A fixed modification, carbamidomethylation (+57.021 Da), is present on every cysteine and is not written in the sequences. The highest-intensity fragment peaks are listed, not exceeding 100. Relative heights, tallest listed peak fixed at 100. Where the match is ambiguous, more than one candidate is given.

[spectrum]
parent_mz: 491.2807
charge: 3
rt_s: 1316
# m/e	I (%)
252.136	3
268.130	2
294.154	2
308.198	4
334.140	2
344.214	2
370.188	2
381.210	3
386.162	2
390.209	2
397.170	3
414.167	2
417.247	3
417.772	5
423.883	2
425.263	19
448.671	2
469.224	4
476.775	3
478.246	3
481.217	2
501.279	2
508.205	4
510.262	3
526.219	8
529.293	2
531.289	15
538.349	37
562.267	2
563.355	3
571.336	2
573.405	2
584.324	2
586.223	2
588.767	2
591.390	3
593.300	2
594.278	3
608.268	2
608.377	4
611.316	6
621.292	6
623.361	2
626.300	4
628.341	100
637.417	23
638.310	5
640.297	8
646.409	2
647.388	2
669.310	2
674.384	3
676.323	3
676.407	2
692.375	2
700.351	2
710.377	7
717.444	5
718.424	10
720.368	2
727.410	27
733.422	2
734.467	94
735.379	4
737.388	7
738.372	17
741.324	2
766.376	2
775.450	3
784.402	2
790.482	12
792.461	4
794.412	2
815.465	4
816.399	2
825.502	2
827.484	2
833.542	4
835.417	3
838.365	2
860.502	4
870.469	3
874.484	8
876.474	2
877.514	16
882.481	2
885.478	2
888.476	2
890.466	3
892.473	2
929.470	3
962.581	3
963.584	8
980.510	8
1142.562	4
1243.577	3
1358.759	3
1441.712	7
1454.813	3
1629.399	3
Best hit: LN[-17.0265]LGEEVPVIIHR [likely]
Ions assigned:
ion	m/z
y6+	734.467
y4+	538.349
y5+	637.417
y3+	425.263
b7+	738.372
a7+	710.377
b6-H2O+	621.292
y6-NH3+	717.444
y7+	833.542
b5+	510.262
y12+	1358.759
b4+	381.210
N[-17.0265]LGE internal	397.170
b8+	835.417
y8+	962.581
N[-17.0265]LG internal	268.130
b7-H2O+	720.368

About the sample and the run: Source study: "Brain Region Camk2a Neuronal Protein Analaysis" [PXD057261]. Organism of origin: Mus musculus. Experimental condition: extract: BONCAT-labelled protein enrichment (DBCO beads). Proteolytic enzyme: trypsin. Mass spectrometer: timsTOF Pro.